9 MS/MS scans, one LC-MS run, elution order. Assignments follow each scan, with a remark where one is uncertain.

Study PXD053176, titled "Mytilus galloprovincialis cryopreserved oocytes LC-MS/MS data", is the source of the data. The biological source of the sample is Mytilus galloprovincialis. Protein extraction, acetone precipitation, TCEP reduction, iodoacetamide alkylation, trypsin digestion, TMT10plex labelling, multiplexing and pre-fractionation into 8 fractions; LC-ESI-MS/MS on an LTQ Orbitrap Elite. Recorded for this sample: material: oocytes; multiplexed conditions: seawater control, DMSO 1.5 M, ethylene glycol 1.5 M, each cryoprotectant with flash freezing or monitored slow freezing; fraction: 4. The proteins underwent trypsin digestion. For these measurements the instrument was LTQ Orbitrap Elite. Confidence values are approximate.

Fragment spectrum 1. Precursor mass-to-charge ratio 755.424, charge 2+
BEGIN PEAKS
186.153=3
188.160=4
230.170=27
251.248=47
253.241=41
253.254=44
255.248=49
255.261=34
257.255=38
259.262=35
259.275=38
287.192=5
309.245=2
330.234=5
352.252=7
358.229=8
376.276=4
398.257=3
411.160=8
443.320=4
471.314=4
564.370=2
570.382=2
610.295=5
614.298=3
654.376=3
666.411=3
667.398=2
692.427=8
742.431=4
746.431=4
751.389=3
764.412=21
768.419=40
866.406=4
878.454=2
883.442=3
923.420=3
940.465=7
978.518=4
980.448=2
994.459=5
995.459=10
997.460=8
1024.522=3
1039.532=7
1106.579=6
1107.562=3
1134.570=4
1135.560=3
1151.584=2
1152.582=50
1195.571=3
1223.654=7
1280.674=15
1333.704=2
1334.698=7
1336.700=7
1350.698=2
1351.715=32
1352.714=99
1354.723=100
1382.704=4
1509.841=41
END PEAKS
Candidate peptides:
#1 [TMT6plex]-GALVGDNQQK[TMT6plex] plus a sodium ion in place of a proton (+21.982 Da), site not determined (tentative)
Neutral mass: 1508.833 Da
Labelled peaks:
230.170	intact tag
287.192	b1+
330.234	a2+
358.229	b2+
376.276	y1+
443.320	a3+
471.314	b3+
570.382	b4+
746.431	y4+
764.412	b6+
878.454	b7+
883.442	y5+
940.465	y6+
1039.532	y7+
1106.579	a9+
1134.570	b9+
1223.654	y9+
1509.841	prec+

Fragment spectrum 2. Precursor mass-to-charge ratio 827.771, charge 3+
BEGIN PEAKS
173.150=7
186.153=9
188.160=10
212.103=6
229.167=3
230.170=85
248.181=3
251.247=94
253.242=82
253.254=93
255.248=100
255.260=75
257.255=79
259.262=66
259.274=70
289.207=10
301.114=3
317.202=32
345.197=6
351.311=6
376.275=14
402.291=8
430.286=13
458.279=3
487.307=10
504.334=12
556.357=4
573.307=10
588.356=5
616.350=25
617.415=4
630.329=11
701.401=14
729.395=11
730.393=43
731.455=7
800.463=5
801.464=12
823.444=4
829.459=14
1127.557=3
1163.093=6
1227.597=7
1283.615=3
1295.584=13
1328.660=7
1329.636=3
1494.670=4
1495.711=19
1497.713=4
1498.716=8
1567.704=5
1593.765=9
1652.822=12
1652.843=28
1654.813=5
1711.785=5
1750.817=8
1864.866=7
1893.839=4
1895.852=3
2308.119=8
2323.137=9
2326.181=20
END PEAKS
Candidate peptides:
#1 [TMT6plex]-SLGENVPNLTGSNSENIQK[TMT6plex] and a sodium ion in place of a proton (+21.982 Da), position not fixed by the fragments (fairly confident)
Organism: Mytilus galloprovincialis | Neutral mass: 2480.291 Da
Labelled peaks:
230.170	intact tag
289.207	a1+
317.202	b1+
376.275	y1+
402.291	a2+
430.286	b2+
487.307	b3+
504.334	y2+
588.356	a4+
616.350	b4+
617.415	y3+
730.393	b5+
731.455	y4+
801.464	a6+
829.459	b6+
1328.660	y10+
1652.843	y13+
1864.866	b16+

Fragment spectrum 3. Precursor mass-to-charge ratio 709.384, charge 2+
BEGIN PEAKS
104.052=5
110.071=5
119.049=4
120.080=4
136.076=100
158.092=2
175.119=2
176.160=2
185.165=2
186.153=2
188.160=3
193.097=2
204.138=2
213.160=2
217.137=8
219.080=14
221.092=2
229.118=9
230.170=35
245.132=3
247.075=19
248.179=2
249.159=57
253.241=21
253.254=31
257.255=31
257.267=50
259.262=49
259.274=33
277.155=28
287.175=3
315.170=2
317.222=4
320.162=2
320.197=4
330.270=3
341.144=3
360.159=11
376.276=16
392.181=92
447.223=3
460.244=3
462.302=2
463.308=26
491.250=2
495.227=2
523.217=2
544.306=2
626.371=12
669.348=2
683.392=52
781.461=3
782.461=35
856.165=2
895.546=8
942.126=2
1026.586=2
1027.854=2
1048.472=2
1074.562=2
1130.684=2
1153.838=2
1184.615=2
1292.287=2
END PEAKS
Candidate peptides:
#1 YLDMIVGYSK[TMT6plex] (confident)
Modifications: a TMT 6/10/11-plex tag on K10 | Chemical formula: C63[13C]4H105N12[15N]O18S | Monoisotopic mass: 1416.7526 Da | Share of listed intensity explained: 65% | Organism: Mytilus galloprovincialis | Neutral mass: 1416.753 Da
Labelled peaks:
104.052	imm. M
136.076	imm. Y
185.165	internal-IV-CO
193.097	internal-GY-CO
213.160	internal-IV
217.137	internal-MI-CO
219.080	internal-DM-CO
221.092	internal-GY
229.118	internal-LD
230.170	intact tag
245.132	internal-MI
247.075	internal-DM
249.159	a2+
277.155	b2+
320.162	internal-VGY
360.159	internal-LDM
376.276	y1+
392.181	b3+
463.308	y2+
495.227	a4+
523.217	b4+
626.371	y3+
683.392	y4+
782.461	y5+
895.546	y6+
1026.586	y7+

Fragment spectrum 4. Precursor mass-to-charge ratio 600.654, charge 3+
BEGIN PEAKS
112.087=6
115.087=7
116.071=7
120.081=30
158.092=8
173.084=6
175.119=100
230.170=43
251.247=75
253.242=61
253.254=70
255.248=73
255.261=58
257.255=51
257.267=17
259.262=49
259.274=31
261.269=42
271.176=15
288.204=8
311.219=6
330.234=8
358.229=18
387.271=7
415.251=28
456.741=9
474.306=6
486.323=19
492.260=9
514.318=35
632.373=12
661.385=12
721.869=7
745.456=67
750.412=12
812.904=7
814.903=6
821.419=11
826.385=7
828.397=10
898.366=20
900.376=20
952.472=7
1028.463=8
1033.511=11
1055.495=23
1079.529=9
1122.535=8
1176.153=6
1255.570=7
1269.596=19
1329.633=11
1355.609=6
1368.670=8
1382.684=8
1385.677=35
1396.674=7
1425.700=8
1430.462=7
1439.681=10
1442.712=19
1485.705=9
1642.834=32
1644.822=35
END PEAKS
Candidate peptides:
#1 [TMT6plex]-QGVFQEDLGTSVLR + a sodium ion in place of a proton (+21.982 Da) (site open) (fairly confident)
Organism: Mytilus galloprovincialis | Neutral mass: 1798.940 Da
Labelled peaks:
112.087	imm. R-NH3
120.081	imm. F
158.092	y1-NH3+
175.119	y1+
230.170	intact tag
271.176	y2-NH3+
288.204	y2+
330.234	a1+
358.229	b1+
387.271	y3+
415.251	b2+
474.306	y4+
486.323	a3+
514.318	b3+
632.373	y6+
661.385	b4+
721.869	y13++
745.456	y7+
1055.495	b7+
1122.535	y10-NH3+
1269.596	y11-NH3+
1368.670	y12-NH3+
1425.700	y13-NH3+
1442.712	y13+

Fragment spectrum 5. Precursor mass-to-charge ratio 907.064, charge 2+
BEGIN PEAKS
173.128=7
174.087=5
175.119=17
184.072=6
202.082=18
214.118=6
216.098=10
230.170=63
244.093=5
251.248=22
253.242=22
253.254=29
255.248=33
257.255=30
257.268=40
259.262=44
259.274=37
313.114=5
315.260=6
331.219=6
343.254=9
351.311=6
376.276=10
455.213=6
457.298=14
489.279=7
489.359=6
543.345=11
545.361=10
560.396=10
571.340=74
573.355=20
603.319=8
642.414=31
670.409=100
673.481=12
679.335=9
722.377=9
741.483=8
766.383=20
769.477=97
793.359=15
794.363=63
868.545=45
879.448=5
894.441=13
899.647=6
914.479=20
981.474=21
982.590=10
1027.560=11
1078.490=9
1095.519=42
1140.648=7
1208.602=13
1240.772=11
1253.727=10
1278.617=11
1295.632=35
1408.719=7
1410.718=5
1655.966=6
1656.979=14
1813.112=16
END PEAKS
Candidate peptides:
#1 SQK[TMT6plex]PEDLILALK[TMT6plex] (confident)
Modifications: a TMT 6/10/11-plex tag on K3 and a TMT 6/10/11-plex tag on K12 | Chemical formula: C77[13C]8H147N17[15N]2O23 | Monoisotopic mass: 1812.1126 Da | Share of listed intensity explained: 28% | Organism: Mytilus galloprovincialis | Neutral mass: 1812.113 Da
Labelled peaks:
216.098	b2+
230.170	intact tag
376.276	y1+
489.359	y2+
545.361	a3+
560.396	y3+
573.355	b3+
642.414	a4+
670.409	b4+
673.481	y4+
899.647	y6+
914.479	b6+
1027.560	b7+
1140.648	b8+
1240.772	y9+
1253.727	b9+
1813.112	prec+

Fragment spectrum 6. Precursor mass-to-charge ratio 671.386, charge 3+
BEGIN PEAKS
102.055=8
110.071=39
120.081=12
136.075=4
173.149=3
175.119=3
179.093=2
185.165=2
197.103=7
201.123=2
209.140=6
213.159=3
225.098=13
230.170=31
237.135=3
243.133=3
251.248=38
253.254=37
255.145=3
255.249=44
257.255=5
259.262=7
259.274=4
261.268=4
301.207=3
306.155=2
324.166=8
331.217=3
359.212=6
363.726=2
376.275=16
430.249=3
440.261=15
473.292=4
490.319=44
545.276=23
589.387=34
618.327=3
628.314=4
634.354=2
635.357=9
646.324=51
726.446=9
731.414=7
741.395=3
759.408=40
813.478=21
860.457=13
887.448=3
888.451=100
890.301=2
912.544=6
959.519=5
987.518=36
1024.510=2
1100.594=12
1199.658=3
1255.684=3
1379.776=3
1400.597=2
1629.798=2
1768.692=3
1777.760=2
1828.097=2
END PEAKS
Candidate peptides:
#1 [TMT6plex]-EADTLQ[Deamidated]VLVSHVNK[TMT6plex] (confident)
Modifications: a TMT 6/10/11-plex tag on the N-terminus, deamidation on Q6 and a TMT 6/10/11-plex tag on K14 | Chemical formula: C83[13C]8H152N20[15N]2O28 | Monoisotopic mass: 2011.1356 Da | Share of listed intensity explained: 72% | Organism: Mytilus galloprovincialis | Neutral mass: 2011.136 Da
Labelled peaks:
102.055	imm. E
110.071	imm. H
185.165	internal-VL-CO
197.103	internal-SH-CO
209.140	internal-HV-CO
213.159	internal-VL
225.098	internal-SH
230.170	intact tag
237.135	internal-HV
243.133	internal-LQ[Deamidated]
306.155	internal-VSH-H2O
324.166	internal-VSH
331.217	a1+
359.212	b1+
363.726	y4++
376.275	y1+
430.249	b2+
473.292	y2-NH3+
490.319	y2+
545.276	b3+
589.387	y3+
618.327	a4+
628.314	b4-H2O+
646.324	b4+
726.446	y4+
731.414	a5+
741.395	b5-H2O+
759.408	b5+
813.478	y5+
860.457	a6+
888.451	b6+
912.544	y6+
959.519	a7+
987.518	b7+
1100.594	b8+

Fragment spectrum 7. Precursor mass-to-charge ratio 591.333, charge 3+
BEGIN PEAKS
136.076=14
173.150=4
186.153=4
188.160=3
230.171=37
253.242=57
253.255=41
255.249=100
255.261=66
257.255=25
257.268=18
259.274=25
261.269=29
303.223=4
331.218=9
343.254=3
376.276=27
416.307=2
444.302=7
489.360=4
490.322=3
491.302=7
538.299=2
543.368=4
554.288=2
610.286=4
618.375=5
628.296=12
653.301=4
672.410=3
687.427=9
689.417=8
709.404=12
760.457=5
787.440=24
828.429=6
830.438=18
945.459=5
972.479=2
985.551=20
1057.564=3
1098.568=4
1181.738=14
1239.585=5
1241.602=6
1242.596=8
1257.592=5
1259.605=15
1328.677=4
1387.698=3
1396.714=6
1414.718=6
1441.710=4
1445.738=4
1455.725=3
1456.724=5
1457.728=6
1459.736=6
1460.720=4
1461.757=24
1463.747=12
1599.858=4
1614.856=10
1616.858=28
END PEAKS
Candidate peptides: unidentified
Neutral mass: 1770.977 Da

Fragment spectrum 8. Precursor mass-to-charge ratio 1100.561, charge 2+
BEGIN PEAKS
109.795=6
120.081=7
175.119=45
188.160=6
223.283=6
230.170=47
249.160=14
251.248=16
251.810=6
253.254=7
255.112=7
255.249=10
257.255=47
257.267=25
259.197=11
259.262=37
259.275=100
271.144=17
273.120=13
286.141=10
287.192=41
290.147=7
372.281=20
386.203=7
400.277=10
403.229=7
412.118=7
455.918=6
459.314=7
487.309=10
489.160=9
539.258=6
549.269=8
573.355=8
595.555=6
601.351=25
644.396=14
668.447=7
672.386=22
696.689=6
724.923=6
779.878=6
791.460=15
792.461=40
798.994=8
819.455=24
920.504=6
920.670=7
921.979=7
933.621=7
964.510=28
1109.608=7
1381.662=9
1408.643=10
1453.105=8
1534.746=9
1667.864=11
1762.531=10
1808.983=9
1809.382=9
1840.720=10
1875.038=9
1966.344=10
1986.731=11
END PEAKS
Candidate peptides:
#1 [TMT6plex]-GISNAFTSGGN[Deamidated]GDLIYLDR (fairly confident)
Modifications: a TMT 6/10/11-plex tag on the N-terminus and deamidation on N11 | Chemical formula: C93[13C]4H151N24[15N]O33 | Monoisotopic mass: 2199.1011 Da | Share of listed intensity explained: 48% | Organism: Mytilus galloprovincialis | Neutral mass: 2199.107 Da
Labelled peaks:
120.081	imm. F
175.119	y1+
230.170	intact tag
259.197	a1+
273.120	y2-NH3+
286.141	internal-GDL
287.192	b1+
290.147	y2+
372.281	a2+
386.203	y3-NH3+
400.277	b2+
403.229	y3+
459.314	a3+
487.309	b3+
549.269	y4-NH3+
573.355	a4+
601.351	b4+
644.396	a5+
672.386	b5+
791.460	a6+
792.461	y6+
819.455	b6+
920.504	b7+
964.510	y8+
1381.662	y13+
1408.643	b13+

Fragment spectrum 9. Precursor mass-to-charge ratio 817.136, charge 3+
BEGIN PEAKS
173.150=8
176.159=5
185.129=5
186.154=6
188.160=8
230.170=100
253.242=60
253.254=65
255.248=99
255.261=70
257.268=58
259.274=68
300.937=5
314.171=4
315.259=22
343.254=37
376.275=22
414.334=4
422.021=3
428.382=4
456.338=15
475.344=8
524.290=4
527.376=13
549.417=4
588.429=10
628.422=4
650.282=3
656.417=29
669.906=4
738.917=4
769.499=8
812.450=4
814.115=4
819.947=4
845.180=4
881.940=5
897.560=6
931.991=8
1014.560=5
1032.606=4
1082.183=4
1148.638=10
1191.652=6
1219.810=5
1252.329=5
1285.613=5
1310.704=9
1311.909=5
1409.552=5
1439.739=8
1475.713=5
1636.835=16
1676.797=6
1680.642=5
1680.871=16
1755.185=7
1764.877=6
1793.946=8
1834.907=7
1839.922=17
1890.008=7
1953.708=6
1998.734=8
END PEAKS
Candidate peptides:
#1 [TMT6plex]-LIAEIQLEQQSVEELVK[TMT6plex], carrying a sodium ion in place of a proton (+21.982 Da) at an undetermined site (fairly confident)
Organism: Mytilus galloprovincialis | Neutral mass: 2448.386 Da
Labelled peaks:
230.170	intact tag
314.171	internal-IAE
315.259	a1+
343.254	b1+
376.275	y1+
456.338	b2+
475.344	y2+
527.376	b3+
588.429	y3+
628.422	a4+
656.417	b4+
769.499	b5+
897.560	b6+
1310.704	y9+